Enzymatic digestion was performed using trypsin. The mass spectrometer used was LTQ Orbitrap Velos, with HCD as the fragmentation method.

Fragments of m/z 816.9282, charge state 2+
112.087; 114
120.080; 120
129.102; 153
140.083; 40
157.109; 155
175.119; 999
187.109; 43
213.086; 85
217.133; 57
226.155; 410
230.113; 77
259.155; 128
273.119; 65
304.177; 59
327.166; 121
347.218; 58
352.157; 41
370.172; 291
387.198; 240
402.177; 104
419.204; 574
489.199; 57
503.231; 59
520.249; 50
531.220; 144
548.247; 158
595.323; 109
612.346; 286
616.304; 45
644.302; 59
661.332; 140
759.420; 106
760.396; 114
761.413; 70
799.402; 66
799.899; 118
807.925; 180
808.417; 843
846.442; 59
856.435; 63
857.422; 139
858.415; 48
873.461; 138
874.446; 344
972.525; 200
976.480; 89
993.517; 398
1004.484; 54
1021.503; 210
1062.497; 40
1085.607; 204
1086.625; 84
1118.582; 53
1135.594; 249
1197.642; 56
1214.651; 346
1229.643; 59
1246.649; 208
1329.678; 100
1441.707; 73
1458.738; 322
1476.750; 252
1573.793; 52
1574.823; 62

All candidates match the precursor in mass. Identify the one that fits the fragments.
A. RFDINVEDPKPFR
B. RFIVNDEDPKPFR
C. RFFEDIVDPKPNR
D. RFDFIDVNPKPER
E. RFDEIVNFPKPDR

Choice E, RFDEIVNFPKPDR. Ion matches (b and y): 9 for A, 7 for B, 5 for C, 7 for D and 19 for E.

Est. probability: 99%
Identified fragments:
mz,ion
175.119,y1+ +R
387.198,y3+ +PD
612.346,y5+ +PK
759.420,y6+ +F
873.461,y7+ +N
972.525,y8+ +V
1085.607,y9+ +I
1214.651,y10+ +E
1329.678,y11+ +D
1476.750,y12+ +F
304.177,b2+ +RF
419.204,b3+ +D
548.247,b4+ +E
661.332,b5+ +I
760.396,b6+ +V
874.446,b7+ +N
1021.503,b8+ +F
1246.649,b10+ +PK
1458.738,b12+ +PD
157.109,y1-H2O+
273.119,y2-NH3+
370.172,y3-NH3+
595.323,y5-NH3+
402.177,b3-NH3+
531.220,b4-NH3+
644.302,b5-NH3+
856.435,b7-H2O+
857.422,b7-NH3+
1004.484,b8-NH3+
1229.643,b10-NH3+
1441.707,b12-NH3+
520.249,a4+
846.442,a7+
993.517,a8+
807.925,precursor-H2O++
808.417,precursor-NH3++
213.086,PD internal
226.155,PK internal
112.087,immonium R-NH3
120.080,immonium F